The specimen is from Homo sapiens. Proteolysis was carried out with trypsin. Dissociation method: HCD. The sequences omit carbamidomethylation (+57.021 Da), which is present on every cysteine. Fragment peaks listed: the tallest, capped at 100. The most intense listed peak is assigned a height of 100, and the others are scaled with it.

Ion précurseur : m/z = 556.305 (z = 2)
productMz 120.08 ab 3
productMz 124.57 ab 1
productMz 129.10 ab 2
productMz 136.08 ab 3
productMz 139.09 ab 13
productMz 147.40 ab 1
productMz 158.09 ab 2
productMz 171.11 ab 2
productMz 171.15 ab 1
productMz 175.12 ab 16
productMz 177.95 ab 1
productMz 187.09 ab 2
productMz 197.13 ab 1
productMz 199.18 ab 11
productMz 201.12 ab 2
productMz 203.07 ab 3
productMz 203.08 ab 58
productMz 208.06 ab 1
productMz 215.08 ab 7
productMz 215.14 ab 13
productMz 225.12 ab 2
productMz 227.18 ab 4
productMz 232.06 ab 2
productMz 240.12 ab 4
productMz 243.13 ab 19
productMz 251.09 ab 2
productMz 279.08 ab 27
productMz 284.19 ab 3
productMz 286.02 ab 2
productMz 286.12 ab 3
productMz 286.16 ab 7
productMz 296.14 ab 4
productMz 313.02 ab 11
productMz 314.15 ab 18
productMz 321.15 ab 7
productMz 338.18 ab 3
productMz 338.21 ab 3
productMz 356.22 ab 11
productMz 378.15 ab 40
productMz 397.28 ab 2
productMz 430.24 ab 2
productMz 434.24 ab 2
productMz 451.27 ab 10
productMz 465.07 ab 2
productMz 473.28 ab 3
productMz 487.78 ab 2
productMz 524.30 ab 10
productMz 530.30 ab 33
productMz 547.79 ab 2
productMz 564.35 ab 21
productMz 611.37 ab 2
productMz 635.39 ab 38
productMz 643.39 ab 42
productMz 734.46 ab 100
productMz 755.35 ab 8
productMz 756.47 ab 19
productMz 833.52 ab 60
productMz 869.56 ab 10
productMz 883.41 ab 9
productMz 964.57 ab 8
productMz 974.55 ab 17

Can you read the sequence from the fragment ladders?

The precursor m/z of 556.305 at charge 2+ translates to a neutral mass of 1110.595 Da.

y series from the C-terminal end, starting value H2O + H+ (19.018):
y1 175.12: +156.10 = R
y3 451.27: +276.15 = a gap that may be L/I + Y (this step gives no order)
y4 564.35: +113.08 = L/I
y5 635.39: +71.04 = A
y6 734.46: +99.07 = V
y7 833.52: +99.06 = V
y8 964.57: +131.05 = M
Interval from the last y ion to the full peptide (MH+): 147.03 = M(+15.99)

The b ions, taken from the N-terminus, build up from a proton (1.007):
b2 279.08: +278.07 = a gap that may be D + Y, or M + M(+15.99) (this step gives no order)
b3 378.15: +99.07 = V

So far the sequence reads M[Oxidation]MVVAL(276.15 Da)R, with masses in place of the unread parts. L stands for leucine or isoleucine, which have the same mass.

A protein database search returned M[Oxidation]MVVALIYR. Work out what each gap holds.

276.15 = IY (calculated 276.147)
Total: 1110.593 Da calculated, 1110.595 Da from the precursor.

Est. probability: 0.95
Ion assignments: y6 (734.46), y7 (833.52), b3 (378.15), y5 (635.39), b2 (279.08), y4 (564.35), b3-CH4SO (314.15), y1 (175.12), int LI-CO (199.18), p-CH4SO²⁺ (524.30), y3 (451.27), y8 (964.57), y2-NH3 (321.15), b2-CH4SO (215.08), int LI (227.18), imm Y (136.08), int VAL (284.19), a2 (251.09), y3-NH3 (434.24), int VA (171.11), int VALI (397.28), p-NH3²⁺ (547.79), y1-NH3 (158.09)